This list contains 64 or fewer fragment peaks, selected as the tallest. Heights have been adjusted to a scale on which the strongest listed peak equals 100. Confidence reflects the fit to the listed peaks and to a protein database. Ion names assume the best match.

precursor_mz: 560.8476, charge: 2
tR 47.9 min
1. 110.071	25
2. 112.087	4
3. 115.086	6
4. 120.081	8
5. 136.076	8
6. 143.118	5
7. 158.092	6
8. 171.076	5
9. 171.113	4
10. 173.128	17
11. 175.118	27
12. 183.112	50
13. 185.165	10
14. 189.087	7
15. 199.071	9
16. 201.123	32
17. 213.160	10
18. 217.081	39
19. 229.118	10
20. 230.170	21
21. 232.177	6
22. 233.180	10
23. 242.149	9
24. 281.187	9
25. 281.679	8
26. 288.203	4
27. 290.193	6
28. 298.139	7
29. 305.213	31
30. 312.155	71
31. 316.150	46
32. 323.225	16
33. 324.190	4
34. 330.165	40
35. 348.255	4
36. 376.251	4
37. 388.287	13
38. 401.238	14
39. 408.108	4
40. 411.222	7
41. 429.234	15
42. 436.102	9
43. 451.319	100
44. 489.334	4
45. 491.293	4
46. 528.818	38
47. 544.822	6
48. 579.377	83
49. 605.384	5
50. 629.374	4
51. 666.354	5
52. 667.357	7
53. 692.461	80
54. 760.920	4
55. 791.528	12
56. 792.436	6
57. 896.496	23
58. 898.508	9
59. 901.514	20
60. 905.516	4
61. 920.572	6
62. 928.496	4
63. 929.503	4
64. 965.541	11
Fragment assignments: 173.13 is a2, 183.11 is b2-H2O, 185.17 is int(VL-CO), 189.09 is int(SE-CO), 199.07 is int(SE-H2O), 201.12 is b2, 213.16 is int(VL), 217.08 is int(SE), 229.12 is int(EV), 242.15 is int(LQ), 298.14 is int(SEV-H2O), 305.21 is tag ion, 312.16 is b3-H2O, 316.15 is int(SEV), 330.17 is b3, 401.24 is a4, 411.22 is b4-H2O, 429.23 is b4, 451.32 is y1, 579.38 is y2, 692.46 is y3, 791.53 is y4, 920.57 is y5
Peptide call: ISEVLQK(tmtpro) - 0.98
Mods: a TMTpro tag on K7
Precursor error: -1.6 ppm
Bonds covered: 5 of 6
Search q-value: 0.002
Measured neutral mass: 1119.681 Da
Stretches of unproven order: I1-S2

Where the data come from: Sample: Homo sapiens. The proteins underwent trypsin digestion. Tandem mass spectra were obtained on Orbitrap Exploris 480 by means of HCD fragmentation.